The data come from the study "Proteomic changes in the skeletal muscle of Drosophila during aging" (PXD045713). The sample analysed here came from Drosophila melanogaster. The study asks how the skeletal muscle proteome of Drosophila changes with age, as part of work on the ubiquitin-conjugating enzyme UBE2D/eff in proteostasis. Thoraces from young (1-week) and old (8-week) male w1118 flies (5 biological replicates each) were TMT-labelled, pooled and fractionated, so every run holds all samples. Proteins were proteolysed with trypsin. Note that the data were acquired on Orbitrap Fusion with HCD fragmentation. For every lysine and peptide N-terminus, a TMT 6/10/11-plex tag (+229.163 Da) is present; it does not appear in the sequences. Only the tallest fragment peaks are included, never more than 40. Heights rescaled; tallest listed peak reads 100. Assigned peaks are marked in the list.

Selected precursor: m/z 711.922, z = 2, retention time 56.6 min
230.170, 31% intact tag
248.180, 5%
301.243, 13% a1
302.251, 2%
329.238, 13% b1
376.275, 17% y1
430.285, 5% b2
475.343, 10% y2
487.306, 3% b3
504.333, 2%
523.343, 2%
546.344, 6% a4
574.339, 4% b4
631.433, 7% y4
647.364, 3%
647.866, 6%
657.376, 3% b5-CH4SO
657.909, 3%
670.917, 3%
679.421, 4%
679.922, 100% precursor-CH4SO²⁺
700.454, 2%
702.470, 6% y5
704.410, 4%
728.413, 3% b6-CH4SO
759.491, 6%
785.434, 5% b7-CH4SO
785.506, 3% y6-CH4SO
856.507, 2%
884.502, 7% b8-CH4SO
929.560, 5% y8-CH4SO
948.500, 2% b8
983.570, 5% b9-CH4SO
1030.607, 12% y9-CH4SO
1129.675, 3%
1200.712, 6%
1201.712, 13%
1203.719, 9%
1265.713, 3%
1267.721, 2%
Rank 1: VTGSM[Oxidation]AGVVK
Match confidence: 99%
Modified residues: oxidation on M5 | Molecular formula: C56[13C]8H113N13[15N]2O18S | Theoretical neutral mass: 1421.8318 Da | Matched intensity: 76% | Organism: Drosophila melanogaster | Neutral mass: 1421.829 Da